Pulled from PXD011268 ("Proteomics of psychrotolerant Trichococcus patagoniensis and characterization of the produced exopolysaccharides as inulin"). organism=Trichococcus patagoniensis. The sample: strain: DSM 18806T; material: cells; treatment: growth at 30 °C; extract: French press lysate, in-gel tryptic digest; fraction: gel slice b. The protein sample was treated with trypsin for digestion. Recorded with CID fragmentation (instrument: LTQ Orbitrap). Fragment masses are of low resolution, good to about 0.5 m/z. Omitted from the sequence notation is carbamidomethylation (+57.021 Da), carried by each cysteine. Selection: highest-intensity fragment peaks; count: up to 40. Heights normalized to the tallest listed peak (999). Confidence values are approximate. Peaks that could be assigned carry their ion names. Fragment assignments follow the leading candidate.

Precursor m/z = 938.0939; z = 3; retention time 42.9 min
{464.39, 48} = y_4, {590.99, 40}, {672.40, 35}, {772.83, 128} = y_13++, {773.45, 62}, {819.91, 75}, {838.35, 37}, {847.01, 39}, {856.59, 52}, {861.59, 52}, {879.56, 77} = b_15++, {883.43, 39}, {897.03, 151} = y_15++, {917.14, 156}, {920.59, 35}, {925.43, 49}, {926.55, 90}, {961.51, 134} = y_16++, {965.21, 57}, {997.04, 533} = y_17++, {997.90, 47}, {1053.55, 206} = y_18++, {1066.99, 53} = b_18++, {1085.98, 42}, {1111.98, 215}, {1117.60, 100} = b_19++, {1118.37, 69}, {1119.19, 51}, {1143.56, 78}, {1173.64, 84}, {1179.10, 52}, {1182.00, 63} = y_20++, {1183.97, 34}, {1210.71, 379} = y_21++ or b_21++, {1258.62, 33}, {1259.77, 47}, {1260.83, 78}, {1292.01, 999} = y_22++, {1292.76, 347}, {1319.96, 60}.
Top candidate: TQYGQEIAETFGM[Oxidation]REM[Oxidation]EVTDAAFR (99%)
Chemical formula: C119H182N32O43S2
Calculated monoisotopic mass: 2811.2480 Da
Bond coverage: 11 of 23
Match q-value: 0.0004
Protein match: Ornithine carbamoyltransferase (C8U37_11383, A0A2T5IIQ2)
Location: 292-315
Neutral mass: 2811.260 Da
Order not shown by the fragments: T1-Q2, Y3-G4, Q5-E6, T10-F11, G12-E15, M16-V18, A21-R24